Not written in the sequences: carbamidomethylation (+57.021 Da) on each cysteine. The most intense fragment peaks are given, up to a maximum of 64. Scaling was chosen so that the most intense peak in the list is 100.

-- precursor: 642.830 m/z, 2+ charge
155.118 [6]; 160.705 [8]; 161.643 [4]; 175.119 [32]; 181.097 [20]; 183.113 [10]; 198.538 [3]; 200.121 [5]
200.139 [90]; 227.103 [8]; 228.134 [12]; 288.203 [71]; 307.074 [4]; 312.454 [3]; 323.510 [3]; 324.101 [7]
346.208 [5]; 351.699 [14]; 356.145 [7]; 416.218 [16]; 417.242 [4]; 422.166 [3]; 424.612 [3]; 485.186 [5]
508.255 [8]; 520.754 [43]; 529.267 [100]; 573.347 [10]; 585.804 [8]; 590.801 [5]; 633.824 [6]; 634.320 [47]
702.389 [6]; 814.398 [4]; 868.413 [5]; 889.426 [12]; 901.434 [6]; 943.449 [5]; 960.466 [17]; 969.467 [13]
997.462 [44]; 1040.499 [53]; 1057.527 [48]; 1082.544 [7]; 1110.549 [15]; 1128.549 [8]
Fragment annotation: [(175.119, "y1 +R"), (288.203, "y2 +L"), (417.242, "y3 +E"), (573.347, "y4 +R"), (702.389, "y5 +E"), (351.699, "y5²⁺"), (416.218, "y6²⁺ +E"), (960.466, "y7 +E"), (1057.527, "y8 +P"), (529.267, "y8²⁺"), (585.804, "y9²⁺ +I"), (228.134, "b2 +NI"), (868.413, "b7"), (997.462, "b8 +E"), (1110.549, "b9 +L"), (814.398, "y6-NH3"), (943.449, "y7-NH3"), (1040.499, "y8-NH3"), (520.754, "y8-NH3²⁺"), (200.139, "a2"), (969.467, "a8"), (1082.544, "a9"), (633.824, "p-H2O²⁺"), (634.320, "p-NH3²⁺"), (227.103, "int PE"), (356.145, "int PEE"), (485.186, "int PEEE")]
Sequence: NIPEEERELR 99%
Backbone bonds with an ion: 9 of 9; Protein match: Glutamate synthase [NADPH] large chain (gltB, O67512); Residues: 138-147; Species: Aquifex aeolicus; Neutral mass: 1283.645 Da; Residues whose order the peaks leave open: none

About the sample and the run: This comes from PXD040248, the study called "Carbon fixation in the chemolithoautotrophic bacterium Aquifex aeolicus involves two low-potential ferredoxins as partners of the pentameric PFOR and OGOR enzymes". Taxonomy: Aquifex aeolicus. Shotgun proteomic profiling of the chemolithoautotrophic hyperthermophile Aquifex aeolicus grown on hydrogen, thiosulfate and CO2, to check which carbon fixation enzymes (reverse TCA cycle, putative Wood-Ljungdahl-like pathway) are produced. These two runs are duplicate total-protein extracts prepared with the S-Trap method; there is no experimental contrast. Recorded for this sample: strain: VF5; material: cells; medium: SME mineral medium with H2/CO2 and thiosulfate; time: late exponential phase; extract: soluble fraction. Proteins were cut into peptides with trypsin. MS2 spectra: HCD, acquired on Q Exactive.